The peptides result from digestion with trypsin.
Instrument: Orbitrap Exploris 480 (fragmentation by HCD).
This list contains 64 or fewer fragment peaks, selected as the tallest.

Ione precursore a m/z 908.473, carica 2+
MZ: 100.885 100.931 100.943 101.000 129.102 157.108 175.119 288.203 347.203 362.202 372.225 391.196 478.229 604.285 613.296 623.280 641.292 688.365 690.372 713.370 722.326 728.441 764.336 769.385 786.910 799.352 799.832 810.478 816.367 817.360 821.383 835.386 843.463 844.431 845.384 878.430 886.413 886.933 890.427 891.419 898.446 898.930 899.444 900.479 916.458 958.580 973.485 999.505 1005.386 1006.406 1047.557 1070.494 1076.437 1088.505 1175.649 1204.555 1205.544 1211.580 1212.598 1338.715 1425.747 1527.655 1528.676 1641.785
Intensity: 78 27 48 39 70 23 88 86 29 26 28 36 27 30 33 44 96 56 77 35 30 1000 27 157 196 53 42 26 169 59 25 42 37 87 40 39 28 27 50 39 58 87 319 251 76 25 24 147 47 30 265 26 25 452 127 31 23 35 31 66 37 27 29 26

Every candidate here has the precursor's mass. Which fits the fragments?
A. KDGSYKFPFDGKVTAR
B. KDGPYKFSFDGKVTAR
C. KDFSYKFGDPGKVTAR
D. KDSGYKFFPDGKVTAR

(C)

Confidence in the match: 99%
Peak annotations: y1-H2O = 157.11, y1 = 175.12, y3 = 347.20, b3 = 391.20, b4 = 478.23, a5 = 613.30, b5-H2O = 623.28, b5 = 641.29, y13++ = 713.37, y7 = 728.44, b6 = 769.39, y14++ = 786.91, y8 = 843.46, y15++ = 844.43, b7-H2O = 898.45, y9 = 900.48, b7 = 916.46, b8 = 973.49, y10 = 1047.56, b9-H2O = 1070.49, b9 = 1088.51, y11 = 1175.65, y12 = 1338.72, y13 = 1425.75